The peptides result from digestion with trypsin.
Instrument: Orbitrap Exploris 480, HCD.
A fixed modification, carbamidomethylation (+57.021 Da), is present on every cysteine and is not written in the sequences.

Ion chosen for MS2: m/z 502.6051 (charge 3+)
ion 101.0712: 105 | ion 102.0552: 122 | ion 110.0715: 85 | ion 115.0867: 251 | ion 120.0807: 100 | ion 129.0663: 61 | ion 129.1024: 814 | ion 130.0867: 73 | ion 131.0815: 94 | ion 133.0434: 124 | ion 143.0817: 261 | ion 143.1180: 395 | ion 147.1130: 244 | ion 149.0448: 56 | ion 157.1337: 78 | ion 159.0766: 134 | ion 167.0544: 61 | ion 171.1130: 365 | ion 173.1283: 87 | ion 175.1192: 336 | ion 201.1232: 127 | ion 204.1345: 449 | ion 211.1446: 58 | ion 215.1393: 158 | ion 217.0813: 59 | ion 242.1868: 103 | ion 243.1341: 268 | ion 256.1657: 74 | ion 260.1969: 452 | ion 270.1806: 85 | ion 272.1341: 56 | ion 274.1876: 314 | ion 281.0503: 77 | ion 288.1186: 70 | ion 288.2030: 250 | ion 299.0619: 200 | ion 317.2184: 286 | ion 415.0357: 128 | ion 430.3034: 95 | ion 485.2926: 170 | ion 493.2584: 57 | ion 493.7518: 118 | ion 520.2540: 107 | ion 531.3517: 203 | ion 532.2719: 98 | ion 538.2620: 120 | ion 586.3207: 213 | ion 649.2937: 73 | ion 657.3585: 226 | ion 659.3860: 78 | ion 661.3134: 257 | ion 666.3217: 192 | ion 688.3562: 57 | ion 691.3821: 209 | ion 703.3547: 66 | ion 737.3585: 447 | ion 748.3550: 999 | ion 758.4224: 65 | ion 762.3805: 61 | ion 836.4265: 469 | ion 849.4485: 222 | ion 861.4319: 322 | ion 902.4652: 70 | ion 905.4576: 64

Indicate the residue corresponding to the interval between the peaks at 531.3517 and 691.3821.
Subtraction gives 160.0304, which matches the residue mass of cysteine (C) with carbamidomethylation (160.0306).

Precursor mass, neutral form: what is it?
1504.793 Da; that is (m/z − 1.00728) times 3.

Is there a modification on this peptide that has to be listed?
No.

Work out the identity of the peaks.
[(129.1024, "y1-H2O"), (204.1345, "y2"), (317.2184, "y3"), (147.1130, "y1"), (657.3585, "b7"), (849.4485, "y8"), (586.3207, "b6"), (691.3821, "y6"), (531.3517, "y5"), (133.0434, "immonium C(cam)"), (102.0552, "immonium E"), (242.1868, "b2"), (430.3034, "y4"), (130.0867, "y1-NH3"), (288.1186, "internal ASE"), (688.3562, "y14-NH3^2+")]

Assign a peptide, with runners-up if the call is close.
LKGASEATGCTILGK (secure)
Further peaks fit a co-eluting peptide: AALSEEDIR [z=2] - b2 143.0817, y1 175.1192, b3 256.1657, y2 288.2030, y4 532.2719, y5 661.3134, y7 861.4319